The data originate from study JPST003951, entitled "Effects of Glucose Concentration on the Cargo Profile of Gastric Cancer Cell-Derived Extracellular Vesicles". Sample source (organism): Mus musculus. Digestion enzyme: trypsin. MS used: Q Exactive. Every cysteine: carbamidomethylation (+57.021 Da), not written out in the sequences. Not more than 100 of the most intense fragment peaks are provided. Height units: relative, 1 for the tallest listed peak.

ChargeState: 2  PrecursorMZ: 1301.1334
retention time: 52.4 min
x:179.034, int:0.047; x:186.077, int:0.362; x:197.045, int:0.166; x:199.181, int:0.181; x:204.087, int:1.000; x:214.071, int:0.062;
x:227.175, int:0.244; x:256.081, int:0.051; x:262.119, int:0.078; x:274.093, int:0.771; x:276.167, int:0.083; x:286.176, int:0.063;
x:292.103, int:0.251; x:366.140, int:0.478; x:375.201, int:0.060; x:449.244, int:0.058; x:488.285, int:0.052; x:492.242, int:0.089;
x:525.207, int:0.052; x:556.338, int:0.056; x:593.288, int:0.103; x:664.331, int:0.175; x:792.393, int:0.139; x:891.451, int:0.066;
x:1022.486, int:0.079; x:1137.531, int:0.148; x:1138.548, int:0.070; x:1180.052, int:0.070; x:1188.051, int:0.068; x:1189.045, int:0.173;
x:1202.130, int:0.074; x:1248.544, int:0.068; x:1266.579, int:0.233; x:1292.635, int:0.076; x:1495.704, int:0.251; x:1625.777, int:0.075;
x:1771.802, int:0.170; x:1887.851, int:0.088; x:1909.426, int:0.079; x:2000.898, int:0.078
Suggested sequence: IIFNLNDFETKEDMVQATSETR
Certainty: very strong
Alternative assignments: none
Mods: none
Chemical formula: C112H177N29O40S
Error: +3.6 ppm
Explained intensity: 36%
Backbone bonds with an ion: 14 of 21
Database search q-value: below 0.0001
Taxon: Mus musculus
Stretches of unproven order: F3-N4, N6-D7, F8-E9, T10-K11, S19-E20, T21-R22
Ion assignments: y(2) = 276.17 | y(4) = 492.24 | y(5) = 593.29 | y(6) = 664.33 | y(7) = 792.39 | y(8) = 891.45 | y(9) = 1022.49 | y(10) = 1137.53 | y(11) = 1266.58 | y(13) = 1495.70 | y(15) = 1771.80 | y(17) = 2000.90 | y(20)++ = 1188.05 | b(2) = 227.18 | b(4) = 488.29 | y(11)-H2O = 1248.54 | a(2) = 199.18 | parent-NH3++ = 1292.64 | internal-IFN = 375.20